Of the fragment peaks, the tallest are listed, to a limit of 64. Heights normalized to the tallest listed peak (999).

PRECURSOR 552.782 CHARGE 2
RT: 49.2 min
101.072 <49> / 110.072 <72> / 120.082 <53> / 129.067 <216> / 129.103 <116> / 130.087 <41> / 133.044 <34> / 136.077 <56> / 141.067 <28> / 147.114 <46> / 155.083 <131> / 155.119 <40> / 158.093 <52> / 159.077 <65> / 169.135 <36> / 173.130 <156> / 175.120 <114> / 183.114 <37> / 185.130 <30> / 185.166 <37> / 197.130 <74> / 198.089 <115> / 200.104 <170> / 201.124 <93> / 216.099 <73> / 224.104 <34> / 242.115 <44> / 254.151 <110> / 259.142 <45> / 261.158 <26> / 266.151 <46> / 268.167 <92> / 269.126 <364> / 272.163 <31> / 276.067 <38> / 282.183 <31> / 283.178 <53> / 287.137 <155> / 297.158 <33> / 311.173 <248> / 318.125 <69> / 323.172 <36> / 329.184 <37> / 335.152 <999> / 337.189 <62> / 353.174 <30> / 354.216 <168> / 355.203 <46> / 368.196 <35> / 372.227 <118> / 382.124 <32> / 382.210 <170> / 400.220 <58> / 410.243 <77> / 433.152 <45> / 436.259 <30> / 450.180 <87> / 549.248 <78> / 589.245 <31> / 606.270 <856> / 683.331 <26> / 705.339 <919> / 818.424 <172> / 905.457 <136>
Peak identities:
mz,ion
101.072,a2
129.067,b2
133.044,imm(C(cam))
141.067,internal AS-H2O
158.093,y1-NH3
159.077,internal AS
173.130,internal SI-CO
175.120,y1
183.114,internal SI-H2O
198.089,internal GAS-H2O
200.104,b3
201.124,internal SI
216.099,internal GAS
254.151,internal ASI-H2O
259.142,a4
269.126,b4-H2O
272.163,internal ASI
276.067,internal N[+0.9840]C[+57.0215]
287.137,b4
318.125,y2-NH3
329.184,internal GASI
335.152,y2
353.174,y6²⁺
372.227,a5
382.210,b5-H2O
400.220,b5
433.152,y3-NH3
450.180,y3
549.248,y4
589.245,y5-NH3
606.270,y5
705.339,y6
818.424,y7
905.457,y8
Putative IDs: {"AGASIVGVN[+0.9840]C[+57.0215]R": "99%"}
Intensity explained: 76%; Source protein: S-methylmethionine--homocysteine S-methyltransferase BHMT2 (BHMT2, Q9H2M3); Location: 199-209; Organism: Homo sapiens; Observed mass: 1103.549 Da; Residues the ladder does not order: A1-G2

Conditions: The biological source of the sample is Homo sapiens. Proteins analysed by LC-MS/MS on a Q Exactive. Sample conditions: method: Q Exactive, LC-MS/MS. Enzyme: trypsin. Fragmentation mode: HCD.